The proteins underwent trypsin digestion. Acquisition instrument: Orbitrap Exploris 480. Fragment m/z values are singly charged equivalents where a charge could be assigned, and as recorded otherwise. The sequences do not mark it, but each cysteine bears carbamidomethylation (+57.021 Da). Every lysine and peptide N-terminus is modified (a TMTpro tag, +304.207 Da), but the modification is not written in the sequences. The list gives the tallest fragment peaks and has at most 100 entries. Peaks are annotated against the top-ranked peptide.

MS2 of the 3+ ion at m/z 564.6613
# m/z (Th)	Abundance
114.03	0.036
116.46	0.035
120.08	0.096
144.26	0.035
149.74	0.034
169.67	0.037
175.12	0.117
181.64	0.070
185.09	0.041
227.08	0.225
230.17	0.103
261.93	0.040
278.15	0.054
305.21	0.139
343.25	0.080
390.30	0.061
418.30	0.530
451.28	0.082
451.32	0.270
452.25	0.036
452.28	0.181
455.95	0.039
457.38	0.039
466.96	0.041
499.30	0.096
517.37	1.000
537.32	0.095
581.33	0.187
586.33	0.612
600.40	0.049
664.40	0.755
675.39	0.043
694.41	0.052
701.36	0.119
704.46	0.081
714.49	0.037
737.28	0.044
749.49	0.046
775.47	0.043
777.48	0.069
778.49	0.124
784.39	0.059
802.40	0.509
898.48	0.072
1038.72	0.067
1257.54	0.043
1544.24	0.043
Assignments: y1 +R (175.12), y4 +PNI (499.30), y5 +S (586.33), y6 +D (701.36), y7 +T (802.40), b1 +L (418.30), b2 +V (517.37), b3 +M[Oxidation] (664.40), b4 +L (777.48), y7-18 (784.39), b3-64 (600.40), a1 (390.30), a4 (749.49), SP internal (185.09), tag ion (305.21)
Top hit: LVM[Oxidation]LLTDSPNIR (99%)
Elemental formula: C68[13C]7H131N17[15N]2O22S
Intensity explained: 63%
Bonds covered: 9 of 11
Measured neutral mass: 1690.962 Da